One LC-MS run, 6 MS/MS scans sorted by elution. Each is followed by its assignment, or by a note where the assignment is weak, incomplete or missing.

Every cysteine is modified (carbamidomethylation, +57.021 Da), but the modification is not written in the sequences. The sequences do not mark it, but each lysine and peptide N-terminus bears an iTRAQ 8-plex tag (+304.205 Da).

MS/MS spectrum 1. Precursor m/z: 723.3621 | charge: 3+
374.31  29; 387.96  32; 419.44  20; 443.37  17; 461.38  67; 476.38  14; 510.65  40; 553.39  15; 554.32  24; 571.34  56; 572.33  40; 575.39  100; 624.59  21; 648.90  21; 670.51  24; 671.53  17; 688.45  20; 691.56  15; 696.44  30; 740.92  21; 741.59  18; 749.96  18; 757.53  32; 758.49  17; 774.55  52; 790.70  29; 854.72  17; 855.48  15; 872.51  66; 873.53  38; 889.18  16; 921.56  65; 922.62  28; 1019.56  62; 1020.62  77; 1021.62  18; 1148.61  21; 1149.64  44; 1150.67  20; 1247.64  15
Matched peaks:
y3 +AQR: 374.31
y4 +S[Dehydrated]: 443.37
y5 +Q: 571.34
y6 +V: 670.51
y7 +S: 757.53
y8 +D: 872.51
y9 +F: 1019.56
y9++: 510.65
y10 +E: 1148.61
y11 +V: 1247.64
y11++: 624.59
b1 +N: 419.44
b2 +G: 476.38
b5 +VQA: 774.55
b5++: 387.96
b6 +M[Oxidation]: 921.56
b6++: 461.38
b7 +V: 1020.62
b8 +E: 1149.64
b9++ +F: 648.90
b11++ +DS: 749.96
y5-H2O: 553.39
y5-NH3: 554.32
b11-H2O++: 740.92
b12-H2O++: 790.70
b13-H2O++: 854.72
b14-H2O++: 889.18
b3 or b8++: 575.39
y7 iso1: 758.49
y8 iso1: 873.53
b6 iso1: 922.62
b7 iso1: 1021.62
b8 iso1: 1150.67
What it could be:
1) NGVQAM[Oxidation]VEFDSVQS[Dehydrated]AQR (65%)
2) NGVQAM[Oxidation]VEFDS[Dehydrated]VQSAQR (15%)
3) NGVQAM[Oxidation]VEFD[Dehydrated]SVQSAQR (5%)
4) anything else (15%)
The peaks do not settle the modification site.

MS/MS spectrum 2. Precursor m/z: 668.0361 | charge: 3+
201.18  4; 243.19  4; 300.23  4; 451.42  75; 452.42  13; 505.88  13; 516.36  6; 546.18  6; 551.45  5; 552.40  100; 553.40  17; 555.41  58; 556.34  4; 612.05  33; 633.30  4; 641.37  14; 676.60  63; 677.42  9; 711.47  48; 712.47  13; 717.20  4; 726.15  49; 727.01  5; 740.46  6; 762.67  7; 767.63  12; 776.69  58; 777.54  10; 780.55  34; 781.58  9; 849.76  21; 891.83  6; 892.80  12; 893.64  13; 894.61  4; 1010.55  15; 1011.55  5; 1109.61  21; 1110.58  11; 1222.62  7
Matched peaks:
y1 +K: 451.42
y2 +T: 552.40
y4 +EV: 780.55
y5 +L: 893.64
b4: 711.47
b7 +PSD: 1010.55
b7++: 505.88
b8 +V: 1109.61
b8++: 555.41
b9 +L: 1222.62
b9++: 612.05
b10++ +E: 676.60
b11++ +V: 726.15
b12++ +T: 776.69
b12-H2O++: 767.63
y1 iso1: 452.42
y2 iso1: 553.40
b4 iso1: 712.47
y4 iso1: 781.58
y5 iso1: 894.61
b7 iso1: 1011.55
b8 iso1: 1110.58
What it could be:
1) SATM[Oxidation]PSDVLEVTK (80%)
2) SATMP[Oxidation]SDVLEVTK (20%)
The peaks do not settle the modification site.

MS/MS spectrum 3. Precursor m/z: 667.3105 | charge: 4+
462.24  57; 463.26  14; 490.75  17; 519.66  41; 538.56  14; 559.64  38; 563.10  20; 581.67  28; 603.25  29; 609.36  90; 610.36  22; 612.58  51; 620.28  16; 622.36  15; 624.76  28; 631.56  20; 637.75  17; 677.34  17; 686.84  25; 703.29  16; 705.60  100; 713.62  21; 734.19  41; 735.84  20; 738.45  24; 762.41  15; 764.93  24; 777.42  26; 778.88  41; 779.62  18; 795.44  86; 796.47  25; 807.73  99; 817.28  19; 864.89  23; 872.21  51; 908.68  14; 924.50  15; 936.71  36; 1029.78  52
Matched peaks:
y4: 462.24
y5 +F: 609.36
y6 +E: 738.45
y7 +G: 795.44
y8 +E: 924.50
b3 +AFV: 622.36
b6++ +HW[Oxidation]Y: 563.10
b7++ +V: 612.58
b9++ +GE: 705.60
b10++ +G: 734.19
b11++ +M[Oxidation]: 807.73
b12++ +E: 872.21
b13++ +E: 936.71
b15++ +GE: 1029.78
y7-H2O: 777.42
y4 iso1: 463.26
y5 iso1: 610.36
y7 iso1: 796.47
What it could be:
1) AFVHW[Oxidation]YVGEGM[Oxidation]EEGEFSEAR (45%)
2) AFVH[Oxidation]WYVGEGM[Oxidation]EEGEFSEAR (25%)
3) anything else (30%)
The peaks do not settle the modification site.

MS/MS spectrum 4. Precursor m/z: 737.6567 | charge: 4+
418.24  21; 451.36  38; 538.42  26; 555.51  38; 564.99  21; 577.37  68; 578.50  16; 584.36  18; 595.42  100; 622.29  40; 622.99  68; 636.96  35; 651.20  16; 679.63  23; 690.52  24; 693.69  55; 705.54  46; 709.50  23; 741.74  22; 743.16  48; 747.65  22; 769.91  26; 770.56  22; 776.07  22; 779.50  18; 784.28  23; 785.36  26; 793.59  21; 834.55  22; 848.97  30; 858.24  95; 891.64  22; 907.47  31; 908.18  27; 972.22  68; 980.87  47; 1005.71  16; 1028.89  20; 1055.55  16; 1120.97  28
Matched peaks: -
What it could be: none found

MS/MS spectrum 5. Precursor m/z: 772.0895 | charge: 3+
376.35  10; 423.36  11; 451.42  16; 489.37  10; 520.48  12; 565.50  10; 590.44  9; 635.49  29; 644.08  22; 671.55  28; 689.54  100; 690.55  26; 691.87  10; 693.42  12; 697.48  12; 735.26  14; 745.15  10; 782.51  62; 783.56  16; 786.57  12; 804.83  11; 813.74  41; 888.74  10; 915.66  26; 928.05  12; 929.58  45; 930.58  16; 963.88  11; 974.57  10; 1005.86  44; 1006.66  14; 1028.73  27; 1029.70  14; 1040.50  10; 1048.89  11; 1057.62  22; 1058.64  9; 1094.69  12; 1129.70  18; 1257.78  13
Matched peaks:
y1 +K: 451.42
y3 +D[Dehydrated]S: 635.49
y4 +F: 782.51
y5 +M[Oxidation]: 929.58
y6 +Q: 1057.62
y8++ +TQ: 644.08
y11++ +PEL: 813.74
b1 +A: 376.35
b2 +L: 489.37
b3 +T: 590.44
b4 +V: 689.54
b5 +P: 786.57
b6 +E: 915.66
b7 +L: 1028.73
b8 +T: 1129.70
b8++: 565.50
b9 +Q: 1257.78
b10++ +Q: 693.42
y2-H2O: 520.48
b4-H2O: 671.55
b4 iso1: 690.55
y4 iso1: 783.56
y5 iso1: 930.58
b7 iso1: 1029.70
y6 iso1: 1058.64
What it could be:
1) ALTVPELTQQM[Oxidation]FD[Dehydrated]SK (50%)
2) ALTVPELTQQM[Oxidation]FDS[Dehydrated]K (40%)
The peaks do not settle the modification site.

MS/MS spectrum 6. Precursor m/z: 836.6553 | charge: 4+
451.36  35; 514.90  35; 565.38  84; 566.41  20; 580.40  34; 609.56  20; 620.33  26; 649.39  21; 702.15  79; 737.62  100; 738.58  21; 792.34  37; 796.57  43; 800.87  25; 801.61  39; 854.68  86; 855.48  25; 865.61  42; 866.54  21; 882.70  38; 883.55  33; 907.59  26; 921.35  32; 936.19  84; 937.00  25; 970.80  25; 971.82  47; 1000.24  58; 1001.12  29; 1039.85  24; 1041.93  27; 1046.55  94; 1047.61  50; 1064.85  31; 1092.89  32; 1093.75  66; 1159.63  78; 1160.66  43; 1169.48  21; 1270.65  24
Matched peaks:
y1 +K: 451.36
y2 +N: 565.38
y5 +DNL: 907.59
y12++: 854.68
y13++ +Y: 936.19
y14++ +A: 971.82
y15++ +G: 1000.24
y16++ +E: 1064.85
b4: 796.57
b6 +SY: 1046.55
b7 +I: 1159.63
y2 iso1: 566.41
b6 iso1: 1047.61
b7 iso1: 1160.66
What it could be:
1) YTNLSYIGEGAYGM[Dioxidation]VCSAYDNLNK (80%)
2) anything else (20%)

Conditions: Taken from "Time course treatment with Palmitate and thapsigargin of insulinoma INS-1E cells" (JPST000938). Sample organism: Rattus rattus. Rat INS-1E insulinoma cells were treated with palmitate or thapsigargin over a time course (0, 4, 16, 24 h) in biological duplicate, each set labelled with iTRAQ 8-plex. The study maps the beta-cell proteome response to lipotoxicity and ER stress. Sample details: material: INS-1E insulinoma cells; strain: INS-1E. Digestion: trypsin. The instrument was LTQ Orbitrap Velos, and the fragmentation method was CID. Fragment m/z values are accurate only to about 0.5.